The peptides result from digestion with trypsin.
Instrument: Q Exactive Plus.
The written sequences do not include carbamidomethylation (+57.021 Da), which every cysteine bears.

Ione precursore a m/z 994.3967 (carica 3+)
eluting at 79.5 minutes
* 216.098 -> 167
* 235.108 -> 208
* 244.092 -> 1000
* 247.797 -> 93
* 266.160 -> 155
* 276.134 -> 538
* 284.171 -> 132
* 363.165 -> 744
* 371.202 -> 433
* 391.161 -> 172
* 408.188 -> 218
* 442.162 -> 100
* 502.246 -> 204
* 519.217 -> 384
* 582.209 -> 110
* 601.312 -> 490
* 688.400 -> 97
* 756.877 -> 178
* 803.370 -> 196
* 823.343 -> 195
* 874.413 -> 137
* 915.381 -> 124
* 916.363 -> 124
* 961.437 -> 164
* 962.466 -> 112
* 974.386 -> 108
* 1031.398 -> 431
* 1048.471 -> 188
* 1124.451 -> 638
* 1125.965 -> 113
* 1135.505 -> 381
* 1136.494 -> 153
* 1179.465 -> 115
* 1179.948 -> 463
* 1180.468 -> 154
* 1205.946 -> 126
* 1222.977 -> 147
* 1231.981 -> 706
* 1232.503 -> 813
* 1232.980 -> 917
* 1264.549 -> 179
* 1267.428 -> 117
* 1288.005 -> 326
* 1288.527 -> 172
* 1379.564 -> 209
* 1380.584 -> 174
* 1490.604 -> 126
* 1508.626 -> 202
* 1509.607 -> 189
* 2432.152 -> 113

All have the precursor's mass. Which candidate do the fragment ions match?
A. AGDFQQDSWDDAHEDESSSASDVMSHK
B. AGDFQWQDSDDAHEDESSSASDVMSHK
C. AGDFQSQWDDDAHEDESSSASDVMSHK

Option C, AGDFQSQWDDDAHEDESSSASDVMSHK. Looking at matched b and y ions, we get 18 for A, 18 for B and 20 for C.

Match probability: 99%
Fragment assignments: 216.098: a3, 244.092: b3, 266.160: y2-H2O, 276.134: int FQ, 284.171: y2, 363.165: a4, 371.202: y3, 391.161: b4, 502.246: y4, 519.217: b5, 601.312: y5, 803.370: y7, 823.343: y15^2, 874.413: y8, 916.363: y17^2, 961.437: y9, 1031.398: y19^2, 1048.471: y10, 1124.451: y20^2, 1135.505: y11, 1179.465: y21-H2O^2, 1179.948: y21-NH3^2, 1222.977: y22-H2O^2, 1231.981: y22^2, 1264.549: y12, 1379.564: y13, 1490.604: y14-H2O, 1508.626: y14